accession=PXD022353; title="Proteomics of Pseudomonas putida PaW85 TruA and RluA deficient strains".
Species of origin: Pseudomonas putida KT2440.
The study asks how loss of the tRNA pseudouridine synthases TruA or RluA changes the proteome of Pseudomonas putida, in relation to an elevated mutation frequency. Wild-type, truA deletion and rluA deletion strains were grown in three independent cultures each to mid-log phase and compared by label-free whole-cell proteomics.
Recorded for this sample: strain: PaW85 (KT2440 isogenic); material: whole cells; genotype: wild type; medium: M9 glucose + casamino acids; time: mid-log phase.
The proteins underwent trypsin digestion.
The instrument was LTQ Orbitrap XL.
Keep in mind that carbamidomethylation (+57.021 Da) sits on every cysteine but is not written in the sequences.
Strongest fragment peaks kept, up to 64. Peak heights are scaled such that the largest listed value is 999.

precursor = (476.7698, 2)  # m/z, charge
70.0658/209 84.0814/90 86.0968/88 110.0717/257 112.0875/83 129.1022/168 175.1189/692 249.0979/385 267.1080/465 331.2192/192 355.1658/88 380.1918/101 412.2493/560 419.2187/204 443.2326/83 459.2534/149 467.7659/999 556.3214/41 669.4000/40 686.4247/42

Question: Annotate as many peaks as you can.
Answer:
  175.12 y1 +R
  331.22 y2 +R
  686.42 y5 +IIE
  412.25 y6^2+ +H
  267.11 b2 +EH
  380.19 b3 +I
  443.23 y3-NH3
  556.32 y4-NH3
  669.40 y5-NH3
  249.10 b2-H2O
  467.77 precursor-H2O^2+
  86.10 Imm-L/I
  110.07 Imm-H
  112.09 Imm-R-NH3

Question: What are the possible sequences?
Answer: EHIIERR
Conf.: 99%

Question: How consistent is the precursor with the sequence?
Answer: Compared with the calculated m/z (476.7698), the error amounts to 0.0 ppm.

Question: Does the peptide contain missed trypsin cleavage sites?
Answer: 1, after R6.

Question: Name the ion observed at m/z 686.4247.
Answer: m/z 686.4247 is identified as y5, representing the last 5 residues (IIERR), charge 1+.

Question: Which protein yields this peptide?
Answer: Homoserine kinase (thrB, Q88RK8), residues 133 to 139.